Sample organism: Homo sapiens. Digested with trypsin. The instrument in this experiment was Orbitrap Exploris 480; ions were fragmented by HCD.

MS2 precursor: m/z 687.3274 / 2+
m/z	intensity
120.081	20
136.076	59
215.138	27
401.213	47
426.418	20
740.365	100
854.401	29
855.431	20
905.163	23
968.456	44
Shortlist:
#1 ELYNNPQNPER - 90%
Mods: none
Intensity explained: 79%
Bond coverage: 4 of 10
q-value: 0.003
Source protein: Maltase-glucoamylase (MGAM, O43451)
Taxon: Homo sapiens
Peptide ends: one end was not made by the enzyme
Order not shown by the fragments: E1-Y3, P6-N8, P9-R11
Fragment annotation:
136.076  imm. Y
215.138  a2
401.213  y3
740.365  y6
854.401  y7
968.456  y8